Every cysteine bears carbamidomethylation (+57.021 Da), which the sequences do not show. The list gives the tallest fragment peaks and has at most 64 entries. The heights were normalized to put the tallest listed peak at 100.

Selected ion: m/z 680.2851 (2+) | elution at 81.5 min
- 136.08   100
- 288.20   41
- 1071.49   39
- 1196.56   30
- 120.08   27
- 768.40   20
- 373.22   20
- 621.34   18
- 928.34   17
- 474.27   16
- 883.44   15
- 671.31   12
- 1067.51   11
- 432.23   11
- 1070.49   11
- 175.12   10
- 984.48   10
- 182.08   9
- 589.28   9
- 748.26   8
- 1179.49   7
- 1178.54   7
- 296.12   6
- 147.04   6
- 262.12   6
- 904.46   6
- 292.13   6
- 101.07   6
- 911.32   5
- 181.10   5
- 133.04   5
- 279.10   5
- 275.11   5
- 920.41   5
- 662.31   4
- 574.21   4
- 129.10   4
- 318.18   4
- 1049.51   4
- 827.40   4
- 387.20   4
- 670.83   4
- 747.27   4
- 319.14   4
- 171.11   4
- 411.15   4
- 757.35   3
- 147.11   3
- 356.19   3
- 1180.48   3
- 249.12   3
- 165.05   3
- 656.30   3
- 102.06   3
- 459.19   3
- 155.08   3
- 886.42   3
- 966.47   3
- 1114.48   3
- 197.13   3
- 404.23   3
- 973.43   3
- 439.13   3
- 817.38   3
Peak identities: 120.08 [Imm-F], 133.04 [Imm-C(cam)], 136.08 [Imm-Y], 171.11 [b2], 182.08 [y1], 279.10 [y2-NH3], 296.12 [y2], 318.18 [b3], 319.14 [int GFN], 404.23 [a4], 432.23 [b4], 439.13 [y3-NH3], 656.30 [b7-NH3], 817.38 [b9], 911.32 [y9-NH3], 928.34 [y9]
Sequence: LGFNPGSGSSCNY
Match confidence: very high
Not ruled out: nothing close
Modifications: only the fixed ones; Molecular formula: C57H82N16O21S; Calculated monoisotopic mass: 1358.5561 Da; Share of listed intensity explained: 34%; Bond coverage: 6 of 12; Precursor neutral mass: 1358.556 Da; Residues the ladder does not order: L1-G2, P5-S9, S10-C11

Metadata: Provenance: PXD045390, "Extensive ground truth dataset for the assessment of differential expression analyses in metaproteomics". Peptides were generated by digestion with trypsin. Setup: Orbitrap Exploris 480, HCD.